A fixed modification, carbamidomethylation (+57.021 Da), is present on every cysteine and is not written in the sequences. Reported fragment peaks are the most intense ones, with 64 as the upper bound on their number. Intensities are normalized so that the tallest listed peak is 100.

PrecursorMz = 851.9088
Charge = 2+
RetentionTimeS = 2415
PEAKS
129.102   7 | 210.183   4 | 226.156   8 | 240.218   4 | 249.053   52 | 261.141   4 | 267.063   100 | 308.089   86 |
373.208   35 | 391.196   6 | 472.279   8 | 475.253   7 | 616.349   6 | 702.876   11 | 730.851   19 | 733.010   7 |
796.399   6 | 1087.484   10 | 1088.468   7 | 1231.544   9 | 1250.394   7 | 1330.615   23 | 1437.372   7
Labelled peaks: [(129.102, "y1-H2O"), (373.208, "y3"), (391.196, "b3"), (472.279, "y4"), (616.349, "b5"), (1087.484, "y9"), (1231.544, "b10"), (1330.615, "b11")]
Leading candidate: KDFPKPENCDVPEK, highly likely
Molecular formula: C74H115N19O25S
Precursor mass error: -0.1 ppm
Share of listed intensity explained: 24%
Backbone bonds with an ion: 4 of 13
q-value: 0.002
Source protein: Secreted protein, putative (8024257, B7P3Y8)
Measured neutral mass: 1701.803 Da
Peptide ends: one end was not made by the enzyme

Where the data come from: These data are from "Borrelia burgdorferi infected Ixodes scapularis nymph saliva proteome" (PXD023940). Saliva collected into 2% pilocarpine-PBS; about 2 µg protein digested in-solution with trypsin in 2 M urea, reduced with TCEP, alkylated with iodoacetamide; nanoflow LC-MS/MS on a Q Exactive; spectral counting (NSAF). Recorded for this sample: organism: Ixodes scapularis; material: saliva. Proteins were proteolysed with trypsin. Measured on Q Exactive.